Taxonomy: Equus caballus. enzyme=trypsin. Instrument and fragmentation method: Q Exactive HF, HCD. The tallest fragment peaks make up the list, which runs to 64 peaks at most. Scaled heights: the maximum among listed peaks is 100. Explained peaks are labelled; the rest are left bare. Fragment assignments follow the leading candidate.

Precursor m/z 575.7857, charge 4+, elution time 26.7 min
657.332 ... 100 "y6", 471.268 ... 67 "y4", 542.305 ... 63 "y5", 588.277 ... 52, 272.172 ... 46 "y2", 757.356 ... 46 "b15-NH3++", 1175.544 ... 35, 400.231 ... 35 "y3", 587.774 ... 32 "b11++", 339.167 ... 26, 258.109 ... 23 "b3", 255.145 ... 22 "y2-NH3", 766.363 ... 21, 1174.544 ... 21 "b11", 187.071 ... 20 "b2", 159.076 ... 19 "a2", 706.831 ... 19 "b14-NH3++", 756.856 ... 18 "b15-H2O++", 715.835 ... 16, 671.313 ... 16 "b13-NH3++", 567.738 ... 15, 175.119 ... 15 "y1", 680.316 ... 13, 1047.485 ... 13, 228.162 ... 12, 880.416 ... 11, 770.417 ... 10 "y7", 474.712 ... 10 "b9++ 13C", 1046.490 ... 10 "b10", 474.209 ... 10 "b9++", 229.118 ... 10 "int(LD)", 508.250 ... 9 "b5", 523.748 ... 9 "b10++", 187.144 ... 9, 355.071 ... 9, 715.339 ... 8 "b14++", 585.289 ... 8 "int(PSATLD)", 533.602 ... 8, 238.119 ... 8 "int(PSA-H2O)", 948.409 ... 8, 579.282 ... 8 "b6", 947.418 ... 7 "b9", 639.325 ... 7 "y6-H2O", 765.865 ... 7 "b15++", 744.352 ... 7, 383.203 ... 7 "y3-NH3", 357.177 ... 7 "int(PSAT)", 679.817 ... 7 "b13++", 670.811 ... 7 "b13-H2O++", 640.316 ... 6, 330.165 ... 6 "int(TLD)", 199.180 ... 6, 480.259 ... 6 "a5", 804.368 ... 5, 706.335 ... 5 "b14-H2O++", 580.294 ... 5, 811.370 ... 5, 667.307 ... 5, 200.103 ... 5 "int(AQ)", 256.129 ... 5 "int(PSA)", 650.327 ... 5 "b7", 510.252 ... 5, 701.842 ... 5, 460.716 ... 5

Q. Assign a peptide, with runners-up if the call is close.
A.
1) DAALHAAC[Carbamidomethyl]HVQPSATLDAAQPR [99%]

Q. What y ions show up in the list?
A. y1, y2, y3, y4, y5, y6 and y7.

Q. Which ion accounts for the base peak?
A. m/z 657.332 corresponds to y6, i.e. the last 6 residues (DAAQPR), charge 1+.

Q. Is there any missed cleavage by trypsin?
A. Zero.